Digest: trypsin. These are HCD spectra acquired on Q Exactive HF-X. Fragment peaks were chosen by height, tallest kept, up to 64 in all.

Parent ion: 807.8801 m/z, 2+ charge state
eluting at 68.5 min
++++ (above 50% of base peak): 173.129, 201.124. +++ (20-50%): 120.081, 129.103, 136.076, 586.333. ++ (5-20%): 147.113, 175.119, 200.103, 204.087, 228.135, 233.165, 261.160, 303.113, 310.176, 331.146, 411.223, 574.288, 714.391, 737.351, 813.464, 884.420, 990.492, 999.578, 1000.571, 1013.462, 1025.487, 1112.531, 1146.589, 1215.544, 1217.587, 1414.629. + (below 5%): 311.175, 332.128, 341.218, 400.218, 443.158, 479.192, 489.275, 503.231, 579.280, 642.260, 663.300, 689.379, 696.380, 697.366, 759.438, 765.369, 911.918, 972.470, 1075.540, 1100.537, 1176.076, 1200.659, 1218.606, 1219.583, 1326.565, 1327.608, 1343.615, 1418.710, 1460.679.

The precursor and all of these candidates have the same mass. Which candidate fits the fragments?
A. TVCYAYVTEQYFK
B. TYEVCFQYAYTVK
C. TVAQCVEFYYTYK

TVAQCVEFYYTYK (C).

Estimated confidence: secure
Fragment ions:
120.081,imm. F
129.103,y1-H2O
136.076,imm. Y
147.113,y1
173.129,a2
200.103,internal AQ
201.124,b2
303.113,internal AQC
310.176,y2
331.146,internal QCV
332.128,internal CVE
400.218,b4
411.223,y3
503.231,b5
574.288,y4
663.300,y10-H2O++
737.351,y5
884.420,y6
1013.462,y7
1112.531,y8
1215.544,y9
1326.565,y10-NH3
1414.629,y11